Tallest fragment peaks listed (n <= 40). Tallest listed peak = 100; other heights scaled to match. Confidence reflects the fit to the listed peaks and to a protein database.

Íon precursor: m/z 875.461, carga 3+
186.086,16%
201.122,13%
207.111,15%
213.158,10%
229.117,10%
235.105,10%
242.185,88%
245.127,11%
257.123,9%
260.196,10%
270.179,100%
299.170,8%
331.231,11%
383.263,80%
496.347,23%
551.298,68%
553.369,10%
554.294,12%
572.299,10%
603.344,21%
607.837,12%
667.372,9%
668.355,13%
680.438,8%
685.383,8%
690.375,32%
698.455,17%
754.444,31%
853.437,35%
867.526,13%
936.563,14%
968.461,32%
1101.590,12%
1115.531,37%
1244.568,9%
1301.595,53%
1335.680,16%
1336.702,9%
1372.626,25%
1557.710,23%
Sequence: [Carbamidomethyl]-VLILGSGGLSIGQAGEFDYSGSQAIK
Confidence in the match: moderate
Fragment matches: b2 = 270.179 | a2 = 242.185 | b3 = 383.263 | y12 = 1301.595 | y10 = 1115.531 | y8 = 853.437 | y7 = 690.375 | y9 = 968.461 | b8 = 754.444 | y13 = 1372.626 | y15 = 1557.710 | b4 = 496.347 | y6 = 603.344 | internal-GQ = 186.086 | internal-LS = 201.122 | b9 = 867.526 | y3 = 331.231 | b5 = 553.369 | y2 = 260.196 | internal-GQA = 257.123 | y11 = 1244.568 | internal-IGQ = 299.170

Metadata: Source species: Homo sapiens. Sample conditions: strain: HepG2; material: cell lysate; genotype: stable expression of FLAG-tagged CAD; treatment: pull-down with bait FLAG-CAD; extract: anti-FLAG M2 affinity purification, on-bead tryptic digest. Proteins were proteolysed with trypsin. Fragmentation was carried out by HCD, with Q Exactive as the instrument.